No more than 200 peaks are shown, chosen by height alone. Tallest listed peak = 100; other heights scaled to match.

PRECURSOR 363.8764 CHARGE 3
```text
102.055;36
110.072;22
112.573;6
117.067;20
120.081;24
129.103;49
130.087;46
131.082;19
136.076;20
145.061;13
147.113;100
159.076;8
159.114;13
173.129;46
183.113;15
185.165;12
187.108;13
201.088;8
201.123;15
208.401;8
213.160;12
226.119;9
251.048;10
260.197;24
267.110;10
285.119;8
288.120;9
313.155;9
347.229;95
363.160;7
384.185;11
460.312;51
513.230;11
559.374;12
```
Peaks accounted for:
y1	147.113
y2	260.197
y3	347.229
y4	460.312
b2	145.061
y1-H2O	129.103
y1-NH3	130.087
b3-H2O	226.119
b5-H2O	384.185
b6-H2O	513.230
a2	117.067
internal SA-CO	131.082
internal SA	159.076
internal SV-CO	159.114
internal IS-CO	173.129
internal IS-H2O	183.113
internal VI-CO	185.165
internal SV	187.108
internal AE	201.088
internal IS	201.123
internal VI	213.160
internal SAE	288.120
Imm-E	102.055
Shortlist:
#1 GSVSAEVISLK	almost certain, 99%
Theoretical neutral mass: 1088.6077 Da; Precursor error: -0.3 ppm; Share of listed intensity explained: 83%; Backbone bonds with an ion: 5 of 10; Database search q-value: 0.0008; Protein match: Transaldolase (tal, P19669); Precursor neutral mass: 1088.607 Da

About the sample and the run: Taxonomy: Bacillus subtilis subsp. subtilis str. 168. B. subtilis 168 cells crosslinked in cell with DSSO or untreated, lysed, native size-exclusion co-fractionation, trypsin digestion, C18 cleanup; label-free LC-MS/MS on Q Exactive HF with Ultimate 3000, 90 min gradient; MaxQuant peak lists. Sample details: strain: 168. The proteins were cleaved with trypsin.